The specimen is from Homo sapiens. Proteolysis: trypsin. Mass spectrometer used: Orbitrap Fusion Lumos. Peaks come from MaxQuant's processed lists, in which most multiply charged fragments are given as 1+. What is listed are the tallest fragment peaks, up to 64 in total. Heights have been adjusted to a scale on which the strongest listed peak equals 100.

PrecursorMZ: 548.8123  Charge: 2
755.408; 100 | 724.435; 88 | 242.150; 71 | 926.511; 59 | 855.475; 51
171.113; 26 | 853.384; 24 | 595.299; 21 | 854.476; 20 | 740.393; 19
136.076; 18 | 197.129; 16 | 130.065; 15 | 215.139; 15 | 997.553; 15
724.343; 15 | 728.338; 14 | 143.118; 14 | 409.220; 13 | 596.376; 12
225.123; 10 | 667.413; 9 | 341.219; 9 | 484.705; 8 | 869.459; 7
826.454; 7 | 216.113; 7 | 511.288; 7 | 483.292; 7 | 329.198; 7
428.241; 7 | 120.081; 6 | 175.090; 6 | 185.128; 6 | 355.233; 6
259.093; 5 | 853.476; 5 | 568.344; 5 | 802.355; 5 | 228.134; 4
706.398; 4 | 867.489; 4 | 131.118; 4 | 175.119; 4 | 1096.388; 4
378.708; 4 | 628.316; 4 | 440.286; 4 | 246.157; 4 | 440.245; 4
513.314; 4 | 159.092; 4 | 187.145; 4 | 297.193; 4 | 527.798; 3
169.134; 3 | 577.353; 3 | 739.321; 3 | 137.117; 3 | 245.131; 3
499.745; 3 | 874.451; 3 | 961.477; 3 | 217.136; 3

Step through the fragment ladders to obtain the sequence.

The 2+ precursor ion, m/z 548.8123, has neutral mass 1095.610 Da.

y ladder from the C-terminus, baseline water + proton = 19.018:
y1 185.128: +166.110 = R(+10.01)
y3 355.233: +170.105 = a gap that fits A + V, or G + L/I (order open)
y4 483.292: +128.059 = Q
y5 596.376: +113.084 = L/I
y6 667.413: +71.037 = A
y7 724.435: +57.022 = G
y8 855.475: +131.040 = M
y9 926.511: +71.036 = A
y10 997.553: +71.042 = A
What remains between the final y ion and the whole peptide (MH+)? 99.06 = V

b ladder (N-terminus first), start = proton (1.007):
b2 171.113: +170.106 = a gap that fits A + V, or G + L/I (order open)
b3 242.150: +71.037 = A

Partial sequence: VAAMGALQ[170.105 Da]R(+10). Read L as L or I.

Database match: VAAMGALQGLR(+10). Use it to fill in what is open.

170.105 Da is GL, whose residues add up to 170.106.
Total: 1095.610 Da calculated, 1095.610 Da from the precursor.

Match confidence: secure, 99%
Assignments: 185.128 [y1] | 355.233 [y3] | 483.292 [y4] | 596.376 [y5] | 667.413 [y6] | 724.435 [y7] | 855.475 [y8] | 428.241 [y8++] | 926.511 [y9] | 997.553 [y10] | 171.113 [b2] | 242.150 [b3] | 143.118 [a2]